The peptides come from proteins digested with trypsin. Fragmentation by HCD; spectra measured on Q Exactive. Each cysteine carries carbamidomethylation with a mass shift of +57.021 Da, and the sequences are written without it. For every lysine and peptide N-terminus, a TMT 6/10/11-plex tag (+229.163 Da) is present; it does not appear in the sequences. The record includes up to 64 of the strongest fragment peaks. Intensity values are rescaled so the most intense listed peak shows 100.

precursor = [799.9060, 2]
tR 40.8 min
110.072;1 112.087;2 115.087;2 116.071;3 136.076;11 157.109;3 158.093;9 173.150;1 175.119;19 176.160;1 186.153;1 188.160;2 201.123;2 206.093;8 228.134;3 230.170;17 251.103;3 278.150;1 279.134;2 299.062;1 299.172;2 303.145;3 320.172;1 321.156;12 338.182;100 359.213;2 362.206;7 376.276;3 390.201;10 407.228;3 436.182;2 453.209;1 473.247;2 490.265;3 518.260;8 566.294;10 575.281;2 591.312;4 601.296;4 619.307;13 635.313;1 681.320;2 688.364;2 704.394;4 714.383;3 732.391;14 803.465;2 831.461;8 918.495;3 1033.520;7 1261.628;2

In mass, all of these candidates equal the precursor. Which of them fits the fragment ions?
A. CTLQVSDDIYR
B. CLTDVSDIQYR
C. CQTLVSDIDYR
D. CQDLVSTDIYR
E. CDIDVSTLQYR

Answer: C

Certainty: confident
Fragment ions: y2 338.182 | y1 175.119 | intact tag 230.170 | b4 732.391 | b3 619.307 | y2-NH3 321.156 | immonium Y 136.076 | y4 566.294 | b1 390.201 | y1-NH3 158.093 | b2 518.260 | b5 831.461 | a1 362.206 | b7 1033.520 | a4 704.394 | a3 591.312 | b3-H2O 601.296 | b4-H2O 714.383 | b6 918.495 | a2 490.265 | y1-H2O 157.109 | immonium R-NH3 112.087 | b9 1261.628 | a5 803.465 | y5 681.320 | y3-NH3 436.182 | y2-H2O 320.172 | y3 453.209